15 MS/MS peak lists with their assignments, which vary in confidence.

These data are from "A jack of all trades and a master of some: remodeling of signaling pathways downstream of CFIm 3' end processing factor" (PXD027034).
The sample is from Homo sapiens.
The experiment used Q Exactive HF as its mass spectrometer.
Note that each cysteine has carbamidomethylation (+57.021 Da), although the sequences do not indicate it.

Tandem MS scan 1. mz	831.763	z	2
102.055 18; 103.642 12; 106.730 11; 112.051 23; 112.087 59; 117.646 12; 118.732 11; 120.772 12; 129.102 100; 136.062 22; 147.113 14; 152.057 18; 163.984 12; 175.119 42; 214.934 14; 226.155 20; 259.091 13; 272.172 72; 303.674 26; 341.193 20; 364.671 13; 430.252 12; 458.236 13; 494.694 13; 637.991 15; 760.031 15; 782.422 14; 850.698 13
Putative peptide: no reliable match

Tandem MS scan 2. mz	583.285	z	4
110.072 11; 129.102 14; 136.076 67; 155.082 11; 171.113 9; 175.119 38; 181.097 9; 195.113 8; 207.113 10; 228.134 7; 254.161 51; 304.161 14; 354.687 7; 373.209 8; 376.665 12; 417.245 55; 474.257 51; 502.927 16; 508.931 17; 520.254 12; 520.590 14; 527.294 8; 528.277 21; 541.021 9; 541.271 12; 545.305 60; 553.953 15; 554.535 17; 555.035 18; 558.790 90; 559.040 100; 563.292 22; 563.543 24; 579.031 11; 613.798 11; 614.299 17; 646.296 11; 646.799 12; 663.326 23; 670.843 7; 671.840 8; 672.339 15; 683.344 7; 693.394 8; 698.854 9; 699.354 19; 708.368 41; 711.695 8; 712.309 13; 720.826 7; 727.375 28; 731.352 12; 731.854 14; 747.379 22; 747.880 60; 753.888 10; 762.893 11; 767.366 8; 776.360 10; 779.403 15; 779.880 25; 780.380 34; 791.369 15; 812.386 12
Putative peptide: VTRS[Phospho]QEELREDKAYQLER (confidence 65%); else VT[Phospho]RSQEELREDKAYQLER (confidence 35%)
Ions assigned for the leading candidate: immonium Y = 136.076; y1 = 175.119; y2 = 304.161; y5++ = 354.687; y3 = 417.245; y11+++ = 474.257; y4-H2O = 527.294; y4-NH3 = 528.277; y4 = 545.305; p-H3PO4++++ = 558.790; p-H3PO4++++ iso1 = 559.040; p-NH3++++ = 579.031; b11-H3PO4++ = 663.326; b6-H3PO4 = 683.344; y5 = 708.368; b11++ = 712.309; b12-H3PO4++ = 727.375; b13-H3PO4++ = 762.893; b12++ = 776.360; y6 = 779.403; b7-H3PO4 = 812.386

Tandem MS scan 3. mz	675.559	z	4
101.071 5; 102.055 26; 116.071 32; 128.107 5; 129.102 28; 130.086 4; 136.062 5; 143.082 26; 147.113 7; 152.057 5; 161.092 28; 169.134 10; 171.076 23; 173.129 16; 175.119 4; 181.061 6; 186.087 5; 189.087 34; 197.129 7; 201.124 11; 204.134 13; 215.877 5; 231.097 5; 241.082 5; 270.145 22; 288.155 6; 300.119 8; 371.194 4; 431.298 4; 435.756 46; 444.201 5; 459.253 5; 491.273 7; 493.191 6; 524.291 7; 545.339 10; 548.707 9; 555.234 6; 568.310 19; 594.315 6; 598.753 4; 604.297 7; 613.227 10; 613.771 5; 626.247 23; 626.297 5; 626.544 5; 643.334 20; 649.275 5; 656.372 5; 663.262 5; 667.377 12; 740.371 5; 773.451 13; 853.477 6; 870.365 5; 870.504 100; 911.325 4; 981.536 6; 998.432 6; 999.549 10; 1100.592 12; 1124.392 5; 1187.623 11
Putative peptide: STVTGERQS[Phospho]GDGQESTEPVENKVGK (confidence 65%); else STVT[Phospho]GERQSGDGQESTEPVENKVGK (confidence 20%)
Ions assigned for the leading candidate: immonium Q = 101.071; immonium E = 102.055; y1-H2O = 129.102; y1-NH3 = 130.086; y1 = 147.113; a2 = 161.092; internal PV-CO = 169.134; b2-H2O = 171.076; internal TV-CO = 173.129; internal GQ = 186.087; b2 = 189.087; internal PV = 197.129; internal TV = 201.124; y2 = 204.134; internal TE = 231.097; b3-H2O = 270.145; b3 = 288.155; b4-H2O = 371.194; y4 = 431.298; y8++ = 435.756; y9-H2O++ = 491.273; y5 = 545.339; internal PVENK = 568.310; y11++ = 594.315; y6-H2O = 656.372; internal PVENKV = 667.377; y7 = 773.451; y8-NH3 = 853.477; y8 = 870.504; y9-H2O = 981.536; y9 = 999.549; y10 = 1100.592; y11 = 1187.623

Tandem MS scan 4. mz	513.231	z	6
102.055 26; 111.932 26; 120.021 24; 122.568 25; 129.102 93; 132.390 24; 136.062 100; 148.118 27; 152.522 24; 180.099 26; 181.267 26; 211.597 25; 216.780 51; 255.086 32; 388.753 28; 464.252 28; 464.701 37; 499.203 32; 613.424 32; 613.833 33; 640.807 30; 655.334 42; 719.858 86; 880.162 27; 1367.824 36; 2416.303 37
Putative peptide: no peptide assigned

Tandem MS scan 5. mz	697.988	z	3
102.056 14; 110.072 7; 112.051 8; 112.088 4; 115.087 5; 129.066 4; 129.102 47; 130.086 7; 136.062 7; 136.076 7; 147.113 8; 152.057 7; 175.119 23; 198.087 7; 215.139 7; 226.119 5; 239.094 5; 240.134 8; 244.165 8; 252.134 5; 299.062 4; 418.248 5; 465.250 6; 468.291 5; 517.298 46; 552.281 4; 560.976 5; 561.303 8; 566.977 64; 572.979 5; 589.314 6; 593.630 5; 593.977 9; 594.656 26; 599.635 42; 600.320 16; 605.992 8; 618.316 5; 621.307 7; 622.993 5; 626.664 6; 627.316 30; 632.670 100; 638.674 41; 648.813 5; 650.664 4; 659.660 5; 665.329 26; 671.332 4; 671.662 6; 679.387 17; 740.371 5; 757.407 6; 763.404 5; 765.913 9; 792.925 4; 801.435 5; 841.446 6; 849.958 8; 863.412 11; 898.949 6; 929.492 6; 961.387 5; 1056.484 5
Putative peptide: no reliable match

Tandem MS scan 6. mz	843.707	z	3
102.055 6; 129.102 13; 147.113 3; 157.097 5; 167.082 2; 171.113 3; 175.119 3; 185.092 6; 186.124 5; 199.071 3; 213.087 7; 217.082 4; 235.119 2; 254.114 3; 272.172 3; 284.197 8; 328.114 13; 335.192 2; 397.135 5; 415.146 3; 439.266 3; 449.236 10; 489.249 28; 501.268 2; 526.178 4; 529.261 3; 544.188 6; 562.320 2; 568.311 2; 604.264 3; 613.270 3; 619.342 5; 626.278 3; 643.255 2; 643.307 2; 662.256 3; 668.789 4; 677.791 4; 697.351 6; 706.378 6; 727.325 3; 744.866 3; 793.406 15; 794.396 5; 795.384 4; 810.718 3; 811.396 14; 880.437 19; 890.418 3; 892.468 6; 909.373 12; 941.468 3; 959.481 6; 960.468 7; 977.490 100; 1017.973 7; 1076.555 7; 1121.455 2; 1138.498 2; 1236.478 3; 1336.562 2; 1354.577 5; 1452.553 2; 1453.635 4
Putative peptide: none found

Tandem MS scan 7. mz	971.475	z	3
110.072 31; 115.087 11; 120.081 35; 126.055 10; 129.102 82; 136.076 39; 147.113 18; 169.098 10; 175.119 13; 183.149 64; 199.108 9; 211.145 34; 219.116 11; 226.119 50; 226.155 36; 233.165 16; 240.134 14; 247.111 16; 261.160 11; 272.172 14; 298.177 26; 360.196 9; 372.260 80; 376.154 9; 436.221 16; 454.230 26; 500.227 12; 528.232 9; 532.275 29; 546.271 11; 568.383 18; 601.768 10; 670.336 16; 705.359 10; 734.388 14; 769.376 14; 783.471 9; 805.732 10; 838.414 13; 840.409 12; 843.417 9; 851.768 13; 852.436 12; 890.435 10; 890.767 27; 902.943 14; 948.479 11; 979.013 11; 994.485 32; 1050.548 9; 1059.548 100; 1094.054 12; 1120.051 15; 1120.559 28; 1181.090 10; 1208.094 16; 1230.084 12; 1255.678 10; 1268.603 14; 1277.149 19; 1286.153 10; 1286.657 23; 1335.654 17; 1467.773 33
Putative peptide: no confident match

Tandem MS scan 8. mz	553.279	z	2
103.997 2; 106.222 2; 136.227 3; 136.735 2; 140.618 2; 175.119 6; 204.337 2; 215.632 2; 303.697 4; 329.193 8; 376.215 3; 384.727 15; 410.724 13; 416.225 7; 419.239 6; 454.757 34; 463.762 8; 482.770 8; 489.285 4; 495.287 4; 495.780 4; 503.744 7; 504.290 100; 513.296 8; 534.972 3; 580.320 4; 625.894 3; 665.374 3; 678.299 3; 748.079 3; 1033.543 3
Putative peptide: not identified

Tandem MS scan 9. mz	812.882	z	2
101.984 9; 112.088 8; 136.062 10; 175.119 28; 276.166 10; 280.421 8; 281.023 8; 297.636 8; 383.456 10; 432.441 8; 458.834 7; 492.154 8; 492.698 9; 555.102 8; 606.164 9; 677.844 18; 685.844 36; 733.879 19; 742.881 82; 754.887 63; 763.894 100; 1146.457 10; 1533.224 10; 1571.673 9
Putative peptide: no peptide assigned

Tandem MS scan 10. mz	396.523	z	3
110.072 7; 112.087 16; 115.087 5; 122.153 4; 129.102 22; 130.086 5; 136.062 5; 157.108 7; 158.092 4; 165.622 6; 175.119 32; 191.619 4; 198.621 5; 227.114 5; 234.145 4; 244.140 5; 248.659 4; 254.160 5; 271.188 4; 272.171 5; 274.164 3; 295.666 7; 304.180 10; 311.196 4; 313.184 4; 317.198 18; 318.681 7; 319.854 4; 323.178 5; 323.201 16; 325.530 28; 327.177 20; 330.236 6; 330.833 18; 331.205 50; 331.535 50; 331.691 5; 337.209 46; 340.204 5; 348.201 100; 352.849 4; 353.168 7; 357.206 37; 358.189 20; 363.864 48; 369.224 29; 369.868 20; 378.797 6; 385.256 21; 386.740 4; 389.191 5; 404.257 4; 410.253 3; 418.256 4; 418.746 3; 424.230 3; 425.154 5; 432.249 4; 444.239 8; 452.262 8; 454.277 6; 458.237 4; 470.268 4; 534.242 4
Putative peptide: not identified

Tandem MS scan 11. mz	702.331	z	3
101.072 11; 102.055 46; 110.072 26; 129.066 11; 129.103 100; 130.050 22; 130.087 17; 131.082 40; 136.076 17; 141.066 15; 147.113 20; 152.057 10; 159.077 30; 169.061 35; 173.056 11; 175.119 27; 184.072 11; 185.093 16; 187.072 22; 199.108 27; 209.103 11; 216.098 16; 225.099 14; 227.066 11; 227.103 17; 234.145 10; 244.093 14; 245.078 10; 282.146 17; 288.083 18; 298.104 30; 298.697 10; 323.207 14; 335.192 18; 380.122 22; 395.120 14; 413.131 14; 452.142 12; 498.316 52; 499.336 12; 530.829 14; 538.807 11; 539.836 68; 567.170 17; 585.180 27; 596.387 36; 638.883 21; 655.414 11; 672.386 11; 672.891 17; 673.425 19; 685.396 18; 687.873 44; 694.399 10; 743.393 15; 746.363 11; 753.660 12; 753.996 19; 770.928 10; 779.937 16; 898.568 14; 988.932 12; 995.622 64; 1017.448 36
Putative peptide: EGEDGDQPTT[Phospho]PPKPLKTSK (confidence 90%); else EGEDGDQPT[Phospho]TPPKPLKTSK (confidence 5%)
Ions assigned for the leading candidate: immonium Q = 101.072; a1 = 102.055; y1-H2O = 129.103; y1-NH3 = 130.087; y1 = 147.113; a2 = 159.077; b2-H2O = 169.061; internal DG = 173.056; b2 = 187.072; internal PT = 199.108; internal DQ-CO = 216.098; internal ED-H2O = 227.066; y2 = 234.145; internal DQ = 244.093; internal ED = 245.078; internal DGD = 288.083; b3-H2O = 298.104; internal PPK = 323.207; y3 = 335.192; internal PTT[Phospho] = 380.122; b4-H2O = 413.131; y9++ = 498.316; y10-H3PO4++ = 539.836; b6-H2O = 585.180; y12-H3PO4++ = 638.883; y6-H2O = 655.414; y6 = 673.425; y12++ = 687.873; y13-NH3++ = 743.393; y8 = 898.568; y9 = 995.622

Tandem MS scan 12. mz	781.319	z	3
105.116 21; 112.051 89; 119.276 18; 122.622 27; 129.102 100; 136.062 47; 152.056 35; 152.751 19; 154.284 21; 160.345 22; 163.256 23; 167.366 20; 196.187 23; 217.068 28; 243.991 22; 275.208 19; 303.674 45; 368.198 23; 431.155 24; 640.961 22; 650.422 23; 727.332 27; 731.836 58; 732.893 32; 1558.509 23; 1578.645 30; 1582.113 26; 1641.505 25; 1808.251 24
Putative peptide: unidentified

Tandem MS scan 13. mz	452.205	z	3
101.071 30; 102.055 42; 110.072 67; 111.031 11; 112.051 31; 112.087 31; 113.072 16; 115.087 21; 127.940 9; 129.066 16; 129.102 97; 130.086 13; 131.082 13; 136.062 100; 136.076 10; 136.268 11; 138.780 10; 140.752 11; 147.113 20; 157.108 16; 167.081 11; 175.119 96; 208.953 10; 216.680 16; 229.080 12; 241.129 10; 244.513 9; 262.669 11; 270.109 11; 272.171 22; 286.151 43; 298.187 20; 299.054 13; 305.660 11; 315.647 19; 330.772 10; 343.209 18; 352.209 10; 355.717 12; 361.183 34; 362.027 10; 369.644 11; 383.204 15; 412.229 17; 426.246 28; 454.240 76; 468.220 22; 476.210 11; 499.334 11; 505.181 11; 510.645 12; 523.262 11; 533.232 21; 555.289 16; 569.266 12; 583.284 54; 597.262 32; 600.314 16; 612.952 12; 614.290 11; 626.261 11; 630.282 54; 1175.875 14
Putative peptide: unidentified

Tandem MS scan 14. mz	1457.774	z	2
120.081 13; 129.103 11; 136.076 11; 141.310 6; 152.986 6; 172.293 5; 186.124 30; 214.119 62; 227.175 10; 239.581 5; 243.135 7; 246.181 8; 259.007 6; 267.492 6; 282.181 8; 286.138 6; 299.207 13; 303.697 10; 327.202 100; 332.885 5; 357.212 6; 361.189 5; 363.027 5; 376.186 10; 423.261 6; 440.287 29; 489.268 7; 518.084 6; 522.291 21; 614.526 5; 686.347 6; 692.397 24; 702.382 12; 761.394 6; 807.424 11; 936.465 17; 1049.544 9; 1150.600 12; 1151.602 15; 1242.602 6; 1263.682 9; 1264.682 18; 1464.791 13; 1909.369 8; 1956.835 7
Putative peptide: none found

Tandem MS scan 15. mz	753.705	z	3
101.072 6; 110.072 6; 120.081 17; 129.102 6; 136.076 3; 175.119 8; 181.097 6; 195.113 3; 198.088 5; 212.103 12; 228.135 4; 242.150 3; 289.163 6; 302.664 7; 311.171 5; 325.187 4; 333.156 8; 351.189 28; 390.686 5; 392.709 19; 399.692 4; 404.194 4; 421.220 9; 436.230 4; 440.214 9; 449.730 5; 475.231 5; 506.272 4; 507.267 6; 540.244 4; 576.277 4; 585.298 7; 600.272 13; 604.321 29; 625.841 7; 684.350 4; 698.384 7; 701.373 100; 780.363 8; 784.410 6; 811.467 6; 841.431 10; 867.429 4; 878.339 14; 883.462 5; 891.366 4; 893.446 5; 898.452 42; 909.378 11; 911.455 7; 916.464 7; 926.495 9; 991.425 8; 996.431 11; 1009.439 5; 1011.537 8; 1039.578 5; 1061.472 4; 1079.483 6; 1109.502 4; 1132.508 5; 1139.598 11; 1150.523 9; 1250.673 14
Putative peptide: no confident match